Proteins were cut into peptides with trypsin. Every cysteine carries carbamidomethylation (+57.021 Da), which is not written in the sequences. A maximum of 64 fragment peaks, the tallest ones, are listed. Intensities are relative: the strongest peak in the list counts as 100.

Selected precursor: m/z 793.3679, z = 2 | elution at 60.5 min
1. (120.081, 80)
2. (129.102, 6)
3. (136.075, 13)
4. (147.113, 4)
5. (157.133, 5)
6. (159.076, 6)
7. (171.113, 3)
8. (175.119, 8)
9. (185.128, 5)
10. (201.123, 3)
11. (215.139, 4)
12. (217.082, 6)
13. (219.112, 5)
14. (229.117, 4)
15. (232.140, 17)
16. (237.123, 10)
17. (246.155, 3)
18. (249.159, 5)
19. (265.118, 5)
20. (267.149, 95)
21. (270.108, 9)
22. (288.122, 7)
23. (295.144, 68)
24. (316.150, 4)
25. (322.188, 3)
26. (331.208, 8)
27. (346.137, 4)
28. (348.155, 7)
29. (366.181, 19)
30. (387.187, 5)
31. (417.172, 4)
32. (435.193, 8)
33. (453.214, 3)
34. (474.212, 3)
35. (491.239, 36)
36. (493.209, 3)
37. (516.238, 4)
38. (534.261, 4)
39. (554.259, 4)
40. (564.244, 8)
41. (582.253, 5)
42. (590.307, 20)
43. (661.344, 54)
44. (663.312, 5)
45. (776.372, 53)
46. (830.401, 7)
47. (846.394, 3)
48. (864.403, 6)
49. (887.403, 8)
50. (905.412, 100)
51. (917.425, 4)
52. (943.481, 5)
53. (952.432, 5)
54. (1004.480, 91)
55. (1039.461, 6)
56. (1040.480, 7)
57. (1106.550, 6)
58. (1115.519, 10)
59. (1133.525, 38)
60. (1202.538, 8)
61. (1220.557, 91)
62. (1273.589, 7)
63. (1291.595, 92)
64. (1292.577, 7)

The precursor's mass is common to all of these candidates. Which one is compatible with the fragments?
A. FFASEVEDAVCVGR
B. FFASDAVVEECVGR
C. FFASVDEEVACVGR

A, i.e. FFASEVEDAVCVGR.

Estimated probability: 0.99
Fragment ions:
ion	m/z
y1	175.119
y2	232.140
y3	331.208
y4	491.239
y5	590.307
y6	661.344
y7	776.372
y8	905.412
y9	1004.480
y10	1133.525
y11	1220.557
y12	1291.595
b2	295.144
b3	366.181
b4	453.214
b5	582.253
y4-NH3	474.212
y8-H2O	887.403
y10-H2O	1115.519
y11-H2O	1202.538
y12-H2O	1273.589
b5-H2O	564.244
b6-H2O	663.312
a2	267.149
a5	554.259
int. AS	159.076
int. AV	171.113
int. EV-CO	201.123
int. SE	217.082
int. FA	219.112
int. EV	229.117
int. SEV	316.150
int. ASEV	387.187
imm F	120.081